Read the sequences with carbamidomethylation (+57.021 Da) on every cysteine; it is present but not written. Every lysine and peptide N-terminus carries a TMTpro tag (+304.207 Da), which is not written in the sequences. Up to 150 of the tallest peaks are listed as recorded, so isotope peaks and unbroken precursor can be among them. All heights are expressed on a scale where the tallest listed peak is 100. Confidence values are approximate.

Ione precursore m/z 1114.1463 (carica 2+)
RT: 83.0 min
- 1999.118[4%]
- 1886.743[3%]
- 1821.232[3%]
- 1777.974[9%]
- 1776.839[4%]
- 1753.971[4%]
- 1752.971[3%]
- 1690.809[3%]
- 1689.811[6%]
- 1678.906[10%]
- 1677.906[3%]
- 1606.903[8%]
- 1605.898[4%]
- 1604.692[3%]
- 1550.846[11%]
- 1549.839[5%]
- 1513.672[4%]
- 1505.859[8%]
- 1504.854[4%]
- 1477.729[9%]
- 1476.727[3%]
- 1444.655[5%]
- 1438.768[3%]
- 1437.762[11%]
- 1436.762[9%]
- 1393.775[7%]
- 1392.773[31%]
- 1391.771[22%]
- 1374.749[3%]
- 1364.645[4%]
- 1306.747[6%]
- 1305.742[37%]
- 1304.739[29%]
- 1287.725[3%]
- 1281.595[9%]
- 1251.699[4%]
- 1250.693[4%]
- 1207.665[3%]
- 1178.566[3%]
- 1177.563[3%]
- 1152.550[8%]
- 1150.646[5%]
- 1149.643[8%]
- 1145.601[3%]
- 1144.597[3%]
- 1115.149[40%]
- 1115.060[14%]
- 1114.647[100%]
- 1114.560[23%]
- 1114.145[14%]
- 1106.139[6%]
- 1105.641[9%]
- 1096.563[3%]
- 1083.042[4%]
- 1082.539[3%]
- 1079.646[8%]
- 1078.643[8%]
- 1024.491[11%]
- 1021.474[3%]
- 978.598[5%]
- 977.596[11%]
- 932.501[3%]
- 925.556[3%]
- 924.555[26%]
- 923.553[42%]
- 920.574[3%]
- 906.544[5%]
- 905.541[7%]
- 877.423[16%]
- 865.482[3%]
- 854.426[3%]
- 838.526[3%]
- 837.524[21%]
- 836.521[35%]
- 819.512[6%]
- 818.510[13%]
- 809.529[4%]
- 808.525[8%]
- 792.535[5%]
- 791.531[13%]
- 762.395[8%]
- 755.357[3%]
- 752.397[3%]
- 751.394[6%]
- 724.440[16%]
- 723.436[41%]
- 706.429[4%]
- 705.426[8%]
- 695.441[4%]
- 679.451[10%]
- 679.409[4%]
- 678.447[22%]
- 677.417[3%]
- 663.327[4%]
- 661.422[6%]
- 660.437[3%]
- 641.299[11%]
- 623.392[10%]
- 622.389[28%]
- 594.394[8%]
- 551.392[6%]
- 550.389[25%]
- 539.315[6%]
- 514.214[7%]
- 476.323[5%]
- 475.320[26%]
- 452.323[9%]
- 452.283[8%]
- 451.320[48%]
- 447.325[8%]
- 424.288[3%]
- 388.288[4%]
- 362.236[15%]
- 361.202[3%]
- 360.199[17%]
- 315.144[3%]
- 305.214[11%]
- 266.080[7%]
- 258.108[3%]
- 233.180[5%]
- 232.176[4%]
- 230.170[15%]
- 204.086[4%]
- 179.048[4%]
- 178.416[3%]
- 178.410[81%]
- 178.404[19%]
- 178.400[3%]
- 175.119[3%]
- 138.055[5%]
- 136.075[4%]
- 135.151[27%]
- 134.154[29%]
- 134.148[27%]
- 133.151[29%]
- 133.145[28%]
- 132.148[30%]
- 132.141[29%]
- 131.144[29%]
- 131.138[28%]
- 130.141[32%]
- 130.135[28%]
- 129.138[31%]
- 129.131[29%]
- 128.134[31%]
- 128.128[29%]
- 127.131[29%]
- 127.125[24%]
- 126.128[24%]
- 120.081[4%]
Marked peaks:
m/z 120.08: immonium F
m/z 126.13: reporter ion
m/z 127.13: reporter ion
m/z 127.13: reporter ion
m/z 128.13: reporter ion
m/z 128.13: reporter ion
m/z 129.13: reporter ion
m/z 129.14: reporter ion
m/z 130.14: reporter ion
m/z 130.14: reporter ion
m/z 131.14: reporter ion
m/z 131.14: reporter ion
m/z 132.14: reporter ion
m/z 132.15: reporter ion
m/z 133.15: reporter ion
m/z 133.15: reporter ion
m/z 134.15: reporter ion
m/z 134.15: reporter ion
m/z 135.15: reporter ion
m/z 305.21: tag ion
m/z 362.24: b1
m/z 447.33: a2
m/z 451.32: y1
m/z 452.32: y1 isotope
m/z 475.32: b2
m/z 476.32: b2 isotope
m/z 514.21: int PETGE
m/z 550.39: y2
m/z 551.39: y2 isotope
m/z 594.39: a3
m/z 622.39: b3
m/z 623.39: b3 isotope
m/z 660.44: y3-H2O
m/z 661.42: y3-NH3
m/z 678.45: y3
m/z 679.45: y3 isotope
m/z 695.44: a4
m/z 705.43: b4-H2O
m/z 706.43: b4-H2O isotope
m/z 723.44: b4
m/z 724.44: b4 isotope
m/z 791.53: y4
m/z 792.54: y4 isotope
m/z 808.53: a5
m/z 809.53: a5 isotope
m/z 818.51: b5-H2O
m/z 819.51: b5-H2O isotope
m/z 836.52: b5
m/z 837.52: b5 isotope
m/z 838.53: b5 2nd isotope
m/z 905.54: b6-H2O
m/z 906.54: b6-H2O isotope
m/z 920.57: y5
m/z 923.55: b6
m/z 924.56: b6 isotope
m/z 925.56: b6 2nd isotope
m/z 977.60: y6
m/z 978.60: y6 isotope
m/z 1078.64: y7
m/z 1079.65: y7 isotope
m/z 1105.64: p-NH3²⁺
m/z 1106.14: p-NH3²⁺ isotope
m/z 1114.15: p²⁺
m/z 1149.64: b8
m/z 1150.65: b8 isotope
m/z 1250.69: b9
m/z 1251.70: b9 isotope
m/z 1304.74: y9
m/z 1305.74: y9 isotope
m/z 1306.75: y9 2nd isotope
m/z 1374.75: y10-NH3
m/z 1391.77: y10
m/z 1392.77: y10 isotope
m/z 1393.78: y10 2nd isotope
m/z 1436.76: b11
m/z 1437.76: b11 isotope
m/z 1438.77: b11 2nd isotope
m/z 1504.85: y11
m/z 1549.84: b12
m/z 1605.90: y12
m/z 1677.91: b13
m/z 1752.97: y13
m/z 1753.97: y13 isotope
Sequence: GLFTISPETGEIQVK - almost certain
PTMs: only the fixed ones | Chemical formula: C89[13C]14H169N19[15N]4O30 | Calculated mass: 2226.2757 Da | Precursor error: +1.1 ppm | Share of listed intensity explained: 68% | Bond coverage: 13 of 14 | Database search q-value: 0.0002 | Protein match: Protocadherin-1 (PCDH1, Q08174) | Protein positions: 553-567 | Taxon: Homo sapiens

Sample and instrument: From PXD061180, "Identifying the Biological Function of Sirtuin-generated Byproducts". Material from Homo sapiens was analysed. Conditions of this sample: strain: HCT116; material: cell lysate; extract: soluble fraction after 48-58 °C heat gradient; multiplexed treatments: water control, O-acetyl-ADP-ribose, ADP-ribose, nicotinamide, NAD, AMP (1 mM each). Protein cleavage by trypsin. How were the spectra acquired? On Orbitrap Fusion Lumos, using HCD.